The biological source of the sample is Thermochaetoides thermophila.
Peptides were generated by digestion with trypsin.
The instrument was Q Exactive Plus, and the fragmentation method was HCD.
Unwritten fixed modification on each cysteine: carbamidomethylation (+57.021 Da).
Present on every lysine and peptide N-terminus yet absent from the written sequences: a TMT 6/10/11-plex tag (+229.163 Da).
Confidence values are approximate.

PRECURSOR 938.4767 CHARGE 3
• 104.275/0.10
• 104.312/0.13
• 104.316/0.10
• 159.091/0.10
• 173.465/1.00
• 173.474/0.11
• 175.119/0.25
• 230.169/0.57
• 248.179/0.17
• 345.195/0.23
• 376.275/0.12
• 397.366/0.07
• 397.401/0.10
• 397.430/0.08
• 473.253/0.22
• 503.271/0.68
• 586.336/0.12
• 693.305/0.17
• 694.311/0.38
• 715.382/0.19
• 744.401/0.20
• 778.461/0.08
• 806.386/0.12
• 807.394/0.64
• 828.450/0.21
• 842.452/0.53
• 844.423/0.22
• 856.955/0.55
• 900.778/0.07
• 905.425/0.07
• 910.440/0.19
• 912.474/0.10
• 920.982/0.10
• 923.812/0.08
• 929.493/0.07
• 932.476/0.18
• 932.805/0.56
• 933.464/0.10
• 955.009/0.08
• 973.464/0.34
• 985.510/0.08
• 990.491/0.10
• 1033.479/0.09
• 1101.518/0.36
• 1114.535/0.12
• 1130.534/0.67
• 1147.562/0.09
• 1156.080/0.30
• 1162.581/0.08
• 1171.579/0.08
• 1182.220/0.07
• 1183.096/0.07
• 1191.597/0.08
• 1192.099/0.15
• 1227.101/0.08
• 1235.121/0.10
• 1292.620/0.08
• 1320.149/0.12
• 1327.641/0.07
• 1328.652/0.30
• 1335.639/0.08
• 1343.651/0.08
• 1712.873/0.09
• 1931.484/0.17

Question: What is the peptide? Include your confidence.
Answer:
- DQLEEEQPQKPQWTDAWAR (99%)

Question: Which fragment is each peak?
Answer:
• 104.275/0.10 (?)
• 104.312/0.13 (?)
• 104.316/0.10 (?)
• 159.091/0.10 (W immonium)
• 173.465/1.00 (?)
• 173.474/0.11 (?)
• 175.119/0.25 (y1)
• 230.169/0.57 (intact tag)
• 248.179/0.17 (?)
• 345.195/0.23 (b1)
• 376.275/0.12 (?)
• 397.366/0.07 (?)
• 397.401/0.10 (?)
• 397.430/0.08 (?)
• 473.253/0.22 (b2)
• 503.271/0.68 (y4)
• 586.336/0.12 (b3)
• 693.305/0.17 (?)
• 694.311/0.38 (?)
• 715.382/0.19 (b4)
• 744.401/0.20 (y10++)
• 778.461/0.08 (?)
• 806.386/0.12 (?)
• 807.394/0.64 (?)
• 828.450/0.21 (?)
• 842.452/0.53 (b10++)
• 844.423/0.22 (b5)
• 856.955/0.55 (y12++)
• 900.778/0.07 (?)
• 905.425/0.07 (y7)
• 910.440/0.19 (?)
• 912.474/0.10 (y13-NH3++)
• 920.982/0.10 (y13++)
• 923.812/0.08 (?)
• 929.493/0.07 (?)
• 932.476/0.18 (parent-H2O+++)
• 932.805/0.56 (parent-NH3+++)
• 933.464/0.10 (?)
• 955.009/0.08 (b12++)
• 973.464/0.34 (b6)
• 985.510/0.08 (y14++)
• 990.491/0.10 (?)
• 1033.479/0.09 (y8)
• 1101.518/0.36 (b7)
• 1114.535/0.12 (y16++)
• 1130.534/0.67 (y9)
• 1147.562/0.09 (b15-NH3++)
• 1156.080/0.30 (b15++)
• 1162.581/0.08 (y17-NH3++)
• 1171.579/0.08 (?)
• 1182.220/0.07 (?)
• 1183.096/0.07 (b16-NH3++)
• 1191.597/0.08 (b16++)
• 1192.099/0.15 (b16++ M+1)
• 1227.101/0.08 (?)
• 1235.121/0.10 (y18++)
• 1292.620/0.08 (?)
• 1320.149/0.12 (b18++)
• 1327.641/0.07 (?)
• 1328.652/0.30 (?)
• 1335.639/0.08 (?)
• 1343.651/0.08 (?)
• 1712.873/0.09 (y12)
• 1931.484/0.17 (?)

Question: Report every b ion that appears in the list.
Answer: b1, b2, b3, b4, b5, b6, b7, b10, b12, b15, b16 and b18.

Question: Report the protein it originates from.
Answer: Meiotically up-regulated protein Msb1/Mug8 domain-containing protein (CTHT_0057410, G0SCJ0, Chaetomium thermophilum), residues 21 to 39.

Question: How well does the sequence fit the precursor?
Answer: The m/z should be 938.4801 in theory, so the error is -3.7 ppm.

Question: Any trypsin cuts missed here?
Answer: Zero.